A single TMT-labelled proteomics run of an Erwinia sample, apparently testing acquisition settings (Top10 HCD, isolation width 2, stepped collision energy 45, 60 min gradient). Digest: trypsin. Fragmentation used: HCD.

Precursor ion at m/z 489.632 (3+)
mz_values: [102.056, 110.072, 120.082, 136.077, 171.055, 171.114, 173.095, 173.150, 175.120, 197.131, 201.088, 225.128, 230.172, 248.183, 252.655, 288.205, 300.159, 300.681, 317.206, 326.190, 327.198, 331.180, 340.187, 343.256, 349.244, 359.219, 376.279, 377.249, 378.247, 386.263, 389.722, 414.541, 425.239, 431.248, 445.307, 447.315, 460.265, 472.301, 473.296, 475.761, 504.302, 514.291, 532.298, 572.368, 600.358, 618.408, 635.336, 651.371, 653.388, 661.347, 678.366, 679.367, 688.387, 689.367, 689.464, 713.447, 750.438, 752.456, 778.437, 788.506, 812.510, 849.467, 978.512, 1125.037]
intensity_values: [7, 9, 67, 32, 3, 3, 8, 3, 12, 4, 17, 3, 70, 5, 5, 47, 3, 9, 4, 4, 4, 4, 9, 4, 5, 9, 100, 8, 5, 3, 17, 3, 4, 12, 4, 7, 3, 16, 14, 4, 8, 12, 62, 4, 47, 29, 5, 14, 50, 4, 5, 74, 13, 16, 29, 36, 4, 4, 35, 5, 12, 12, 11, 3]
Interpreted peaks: 376.279 is y1; 618.408 is y3; 788.506 is y5; 317.206 is b1; 431.248 is b2; 532.298 is b3; 679.367 is b4; 778.437 is b5; 849.467 is b6; 978.512 is b7; 514.291 is b3-H2O; 504.302 is a3; 651.371 is a4; 750.438 is a5; 171.114 is internal VA; 173.095 is internal AE-CO; 201.088 is internal AE; 300.159 is internal VAE; 102.056 is Imm-E; 120.082 is Imm-F; 230.172 is whole tag
Potential peptides:
  [TMT6plex]-SNTFVAELK[TMT6plex] [firm]
Modifications: a TMT 6/10/11-plex tag on the N-terminus and a TMT 6/10/11-plex tag on K9; Monoisotopic mass: 1465.8546 Da; Intensity explained: 53%; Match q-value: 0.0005; Neutral mass: 1465.874 Da; Residues the ladder does not order: none